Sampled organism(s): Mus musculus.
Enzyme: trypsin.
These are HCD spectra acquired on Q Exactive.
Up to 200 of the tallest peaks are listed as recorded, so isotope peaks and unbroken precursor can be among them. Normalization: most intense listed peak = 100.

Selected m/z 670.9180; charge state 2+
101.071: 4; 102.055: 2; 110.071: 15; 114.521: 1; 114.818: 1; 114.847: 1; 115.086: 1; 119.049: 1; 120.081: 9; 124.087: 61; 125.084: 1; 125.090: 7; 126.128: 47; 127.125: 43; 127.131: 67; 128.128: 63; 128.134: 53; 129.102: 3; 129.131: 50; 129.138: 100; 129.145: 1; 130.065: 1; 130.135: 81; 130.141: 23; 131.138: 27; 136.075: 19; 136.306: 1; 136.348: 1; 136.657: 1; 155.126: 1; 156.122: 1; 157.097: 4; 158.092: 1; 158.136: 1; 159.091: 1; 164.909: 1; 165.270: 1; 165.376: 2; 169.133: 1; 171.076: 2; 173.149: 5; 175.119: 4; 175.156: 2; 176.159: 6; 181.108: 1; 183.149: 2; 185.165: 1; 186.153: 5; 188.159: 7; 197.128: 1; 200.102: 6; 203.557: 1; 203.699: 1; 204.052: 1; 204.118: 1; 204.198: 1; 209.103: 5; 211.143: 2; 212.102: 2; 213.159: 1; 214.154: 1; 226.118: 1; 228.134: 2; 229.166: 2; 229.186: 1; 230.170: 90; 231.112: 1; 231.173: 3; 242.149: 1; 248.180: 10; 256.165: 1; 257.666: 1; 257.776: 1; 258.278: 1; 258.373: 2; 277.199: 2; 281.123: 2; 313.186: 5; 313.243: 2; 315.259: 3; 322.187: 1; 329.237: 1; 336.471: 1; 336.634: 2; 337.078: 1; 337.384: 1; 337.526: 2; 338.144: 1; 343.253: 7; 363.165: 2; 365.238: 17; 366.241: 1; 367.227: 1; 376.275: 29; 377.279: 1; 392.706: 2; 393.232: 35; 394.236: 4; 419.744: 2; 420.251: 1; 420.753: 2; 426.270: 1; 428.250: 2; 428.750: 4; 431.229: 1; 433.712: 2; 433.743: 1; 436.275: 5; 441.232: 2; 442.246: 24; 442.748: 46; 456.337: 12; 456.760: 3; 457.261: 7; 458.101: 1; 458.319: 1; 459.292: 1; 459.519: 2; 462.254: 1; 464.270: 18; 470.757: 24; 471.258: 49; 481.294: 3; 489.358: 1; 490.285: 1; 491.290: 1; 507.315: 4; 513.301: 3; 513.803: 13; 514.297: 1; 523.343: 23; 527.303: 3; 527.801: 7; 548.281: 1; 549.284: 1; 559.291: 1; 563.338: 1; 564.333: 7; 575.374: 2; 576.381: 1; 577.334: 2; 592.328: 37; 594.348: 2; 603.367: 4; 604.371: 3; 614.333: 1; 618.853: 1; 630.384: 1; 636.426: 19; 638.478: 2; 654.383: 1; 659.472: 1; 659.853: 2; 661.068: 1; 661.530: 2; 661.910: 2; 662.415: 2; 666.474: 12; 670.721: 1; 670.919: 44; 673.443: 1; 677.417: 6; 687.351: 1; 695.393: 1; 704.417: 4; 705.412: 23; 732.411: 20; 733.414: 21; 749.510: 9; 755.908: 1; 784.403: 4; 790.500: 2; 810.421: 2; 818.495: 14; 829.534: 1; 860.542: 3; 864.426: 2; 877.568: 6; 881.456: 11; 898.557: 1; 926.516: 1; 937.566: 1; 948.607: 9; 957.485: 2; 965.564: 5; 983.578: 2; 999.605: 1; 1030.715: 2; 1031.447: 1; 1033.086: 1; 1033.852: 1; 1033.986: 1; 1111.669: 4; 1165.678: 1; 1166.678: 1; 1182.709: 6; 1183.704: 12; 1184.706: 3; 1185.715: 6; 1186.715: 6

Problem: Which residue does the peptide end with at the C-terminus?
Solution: It is lysine (K).

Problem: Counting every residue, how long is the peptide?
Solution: Peptide length = 7 residues.

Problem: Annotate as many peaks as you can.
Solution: 376.275 is y1 +K[TMT6plex] | 523.343 is y2 +F | 636.426 is y3 +L | 749.510 is y4 +I | 877.568 is y5 +Q | 948.607 is y6 +A | 393.232 is b1 +[TMT6plex]-Y | 464.270 is b2 +A | 592.328 is b3 +Q | 705.412 is b4 +I | 818.495 is b5 +L | 965.564 is b6 +F | 860.542 is y5-NH3 | 365.238 is a1 | 436.275 is a2 | 564.333 is a3 | 677.417 is a4 | 790.500 is a5 | 937.566 is a6 | 661.910 is prec-H2O(2+) | 670.919 is prec(2+) | 313.186 is int AQI | 426.270 is int AQIL | 101.071 is immonium Q | 120.081 is immonium F | 136.075 is immonium Y | 230.170 is cleaved tag | 126.128 is reporter ion | 127.125 is reporter ion | 127.131 is reporter ion | 128.128 is reporter ion | 128.134 is reporter ion | 129.131 is reporter ion | 129.138 is reporter ion | 129.145 is reporter ion | 130.135 is reporter ion | 130.141 is reporter ion | 131.138 is reporter ion | 231.173 is cleaved tag 13C | 366.241 is a1 13C | 377.279 is y1 13C | 394.236 is b1 13C | 662.415 is prec-H2O(2+) 13C

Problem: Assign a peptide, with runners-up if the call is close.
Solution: [TMT6plex]-YAQILFK[TMT6plex] 99%

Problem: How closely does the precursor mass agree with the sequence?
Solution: Against the calculated m/z of 670.9208, the error is -4.1 ppm.

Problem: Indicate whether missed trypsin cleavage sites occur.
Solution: No missed cleavages.

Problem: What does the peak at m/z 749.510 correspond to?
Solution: That peak, m/z 749.510, is y4: the last 4 residues (ILFK), charge 1+.